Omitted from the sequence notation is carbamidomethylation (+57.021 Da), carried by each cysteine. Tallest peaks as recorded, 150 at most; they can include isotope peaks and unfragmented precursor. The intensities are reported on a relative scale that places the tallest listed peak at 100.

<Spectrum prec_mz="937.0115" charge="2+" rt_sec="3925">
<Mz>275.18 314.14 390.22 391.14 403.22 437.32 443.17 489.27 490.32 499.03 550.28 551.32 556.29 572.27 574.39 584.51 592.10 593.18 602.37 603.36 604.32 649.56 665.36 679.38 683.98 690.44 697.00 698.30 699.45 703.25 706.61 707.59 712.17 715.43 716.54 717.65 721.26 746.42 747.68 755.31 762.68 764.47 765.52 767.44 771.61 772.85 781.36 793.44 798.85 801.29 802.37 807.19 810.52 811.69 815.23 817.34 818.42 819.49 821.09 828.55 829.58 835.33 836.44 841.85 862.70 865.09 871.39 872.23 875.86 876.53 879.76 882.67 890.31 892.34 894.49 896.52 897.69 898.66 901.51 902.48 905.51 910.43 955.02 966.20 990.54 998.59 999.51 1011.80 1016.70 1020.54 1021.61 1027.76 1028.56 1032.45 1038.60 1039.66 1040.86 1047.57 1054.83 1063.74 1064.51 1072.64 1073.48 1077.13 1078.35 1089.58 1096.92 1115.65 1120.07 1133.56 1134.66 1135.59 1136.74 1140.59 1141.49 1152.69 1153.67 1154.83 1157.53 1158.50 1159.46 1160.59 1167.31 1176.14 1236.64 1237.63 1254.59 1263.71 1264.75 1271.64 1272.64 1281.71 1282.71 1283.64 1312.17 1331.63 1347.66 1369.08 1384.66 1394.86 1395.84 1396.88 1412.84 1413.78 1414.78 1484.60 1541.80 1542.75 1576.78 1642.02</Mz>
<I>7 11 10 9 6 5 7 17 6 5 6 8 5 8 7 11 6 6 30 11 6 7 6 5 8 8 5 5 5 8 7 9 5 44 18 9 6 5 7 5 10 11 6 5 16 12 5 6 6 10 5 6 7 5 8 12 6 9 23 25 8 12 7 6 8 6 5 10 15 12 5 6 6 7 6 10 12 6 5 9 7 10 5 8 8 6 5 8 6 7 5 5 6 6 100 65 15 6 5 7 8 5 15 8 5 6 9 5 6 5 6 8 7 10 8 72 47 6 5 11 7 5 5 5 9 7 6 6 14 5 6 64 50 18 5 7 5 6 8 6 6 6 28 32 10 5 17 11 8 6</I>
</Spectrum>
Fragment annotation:
- 275.18: y2
- 390.22: y3
- 489.27: y4
- 602.37: y5
- 715.43: y6
- 828.55: y7
- 1038.60: y9
- 1152.69: y10
- 1281.71: y11
- 1412.84: y12
- 1541.80: y13
- 771.61: y13²⁺
- 821.09: y14²⁺
- 721.26: b6
- 835.33: b7
- 1158.50: b10
- 1271.64: b11
- 1384.66: b12
- 810.52: y7-H2O
- 1134.66: y10-H2O
- 1263.71: y11-H2O
- 1264.75: y11-NH3
- 1394.86: y12-H2O
- 314.14: b3-H2O
- 443.17: b4-H2O
- 703.25: b6-H2O
- 817.34: b7-H2O
- 1140.59: b10-H2O
- 1254.59: b11-NH3
- 490.32: y4+i
- 603.36: y5+i
- 716.54: y6+i
- 829.58: y7+i
- 836.44: b7+i
- 1039.66: y9+i
- 1153.67: y10+i
- 1159.46: b10+i
- 1282.71: y11+i
- 1542.75: y13+i
Ranking:
- MTVEMENPLILLVDKK - 99%
Modified residues: none | Elemental formula: C83H145N19O25S2 | Calculated monoisotopic mass: 1872.0100 Da | Precursor mass error: -0.9 ppm | Share of listed intensity explained: 50% | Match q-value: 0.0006 | Observed mass: 1872.008 Da | Residues whose order the peaks leave open: M1-T2, P8-L9

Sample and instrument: The peptides come from proteins digested with trypsin. The instrument used was LTQ Orbitrap XL ETD. Fragments were measured at unit resolution, so match them within 0.5 m/z.